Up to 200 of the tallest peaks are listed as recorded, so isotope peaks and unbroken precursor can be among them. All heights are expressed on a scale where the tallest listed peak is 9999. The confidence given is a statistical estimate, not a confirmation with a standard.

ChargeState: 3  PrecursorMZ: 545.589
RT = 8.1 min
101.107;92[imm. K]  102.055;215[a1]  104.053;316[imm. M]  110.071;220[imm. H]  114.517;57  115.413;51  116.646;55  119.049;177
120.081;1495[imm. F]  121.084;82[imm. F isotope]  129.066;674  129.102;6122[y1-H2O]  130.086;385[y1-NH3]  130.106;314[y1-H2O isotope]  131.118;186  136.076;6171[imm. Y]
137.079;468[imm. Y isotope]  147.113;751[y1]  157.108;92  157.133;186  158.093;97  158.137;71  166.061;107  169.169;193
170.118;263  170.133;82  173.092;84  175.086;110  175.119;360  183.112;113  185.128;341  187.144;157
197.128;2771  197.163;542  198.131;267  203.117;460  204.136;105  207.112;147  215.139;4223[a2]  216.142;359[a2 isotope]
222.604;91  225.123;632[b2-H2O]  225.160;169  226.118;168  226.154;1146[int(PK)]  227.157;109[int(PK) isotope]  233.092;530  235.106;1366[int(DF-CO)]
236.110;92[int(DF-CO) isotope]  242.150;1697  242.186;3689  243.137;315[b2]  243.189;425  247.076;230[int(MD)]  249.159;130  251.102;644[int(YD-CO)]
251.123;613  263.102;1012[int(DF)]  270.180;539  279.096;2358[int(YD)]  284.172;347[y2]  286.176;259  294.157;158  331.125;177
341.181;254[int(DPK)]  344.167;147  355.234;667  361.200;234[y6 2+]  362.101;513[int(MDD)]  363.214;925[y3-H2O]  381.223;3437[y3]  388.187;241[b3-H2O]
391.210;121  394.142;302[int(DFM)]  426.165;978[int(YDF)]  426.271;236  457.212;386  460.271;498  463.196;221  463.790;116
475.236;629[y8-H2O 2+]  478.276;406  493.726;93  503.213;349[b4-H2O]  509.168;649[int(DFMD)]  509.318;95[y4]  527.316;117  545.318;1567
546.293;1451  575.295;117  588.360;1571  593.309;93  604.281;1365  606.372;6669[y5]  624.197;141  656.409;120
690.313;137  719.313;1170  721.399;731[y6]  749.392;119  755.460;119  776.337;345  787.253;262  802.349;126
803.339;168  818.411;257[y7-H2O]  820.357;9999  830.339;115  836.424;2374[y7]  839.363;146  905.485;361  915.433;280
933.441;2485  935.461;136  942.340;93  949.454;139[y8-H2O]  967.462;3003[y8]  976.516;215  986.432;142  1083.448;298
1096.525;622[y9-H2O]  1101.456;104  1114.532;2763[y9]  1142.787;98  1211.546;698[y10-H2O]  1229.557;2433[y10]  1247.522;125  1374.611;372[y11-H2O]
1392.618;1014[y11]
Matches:
  EIYDFMDDPKPHK | secure, 99%
Chemical formula: C74H107N17O23S | Share of listed intensity explained: 58% | Cleavages seen: 11 of 12 | Observed mass: 1633.745 Da | Order not fixed by the main ion series: E1-I2

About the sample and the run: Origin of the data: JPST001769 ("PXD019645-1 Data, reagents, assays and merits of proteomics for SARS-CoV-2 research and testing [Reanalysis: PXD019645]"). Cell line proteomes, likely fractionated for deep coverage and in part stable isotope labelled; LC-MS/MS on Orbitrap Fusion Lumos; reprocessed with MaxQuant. Proteolysis: trypsin. The mass spectrometer was Orbitrap Fusion Lumos.